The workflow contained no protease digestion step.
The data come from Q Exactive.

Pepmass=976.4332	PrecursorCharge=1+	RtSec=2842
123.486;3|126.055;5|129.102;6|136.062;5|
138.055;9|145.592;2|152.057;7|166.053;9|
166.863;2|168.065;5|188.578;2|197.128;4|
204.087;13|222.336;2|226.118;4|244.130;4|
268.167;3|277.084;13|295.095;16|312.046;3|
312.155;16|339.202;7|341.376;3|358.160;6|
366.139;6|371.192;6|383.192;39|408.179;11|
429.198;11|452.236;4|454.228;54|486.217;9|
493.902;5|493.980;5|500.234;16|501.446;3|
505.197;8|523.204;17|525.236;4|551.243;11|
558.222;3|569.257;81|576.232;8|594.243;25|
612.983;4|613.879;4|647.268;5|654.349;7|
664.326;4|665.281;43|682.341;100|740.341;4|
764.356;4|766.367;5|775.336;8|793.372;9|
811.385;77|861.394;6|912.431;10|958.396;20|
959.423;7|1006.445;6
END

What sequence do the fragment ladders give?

A neutral mass of 975.426 Da follows from the precursor at m/z 976.4332 with charge 1+.

y ladder, read from the C-terminal end, beginning with water plus a proton (19.018):
y1 166.053: +147.035 = M(+15.99)
y2 295.095: +129.042 = E
y3 408.179: +113.084 = L/I
y4 523.204: +115.025 = D
y5 594.243: +71.039 = A
y6 665.281: +71.038 = A
y7 764.356: +99.075 = V
y8 861.394: +97.038 = P
Intact peptide (MH+) less the final y ion: 115.04 = D

We read the b series from the N-terminus, starting from a proton (1.007):
b? 312.155: +311.148 = residues left unassigned
b? 383.192: +71.037 = A
b? 454.228: +71.036 = A
b? 569.257: +115.029 = D
b? 682.341: +113.084 = L/I
b? 811.385: +129.044 = E
Interval from the last b ion to the full peptide (MH+ less H2O): 147.04 = M(+15.99)

The peptide that matches is DPVAADLEM[Oxidation], with a calculated mass of 975.422 Da. Telling L from I takes more than these masses.

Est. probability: 0.99
Peak annotations: 166.053 y1, 197.128 int. PV, 268.167 int. PVA, 277.084 y2-H2O, 295.095 y2, 312.155 b3, 339.202 int. PVAA, 358.160 int. DLE, 371.192 int. AADL, 383.192 b4, 408.179 y3, 429.198 int. ADLE, 454.228 b5, 505.197 y4-H2O, 523.204 y4, 551.243 b6-H2O, 569.257 b6, 576.232 y5-H2O, 594.243 y5, 647.268 y6-H2O, 654.349 a7, 664.326 b7-H2O, 665.281 y6, 682.341 b7, 764.356 y7, 793.372 b8-H2O, 811.385 b8, 861.394 y8, 912.431 parent-CH4SO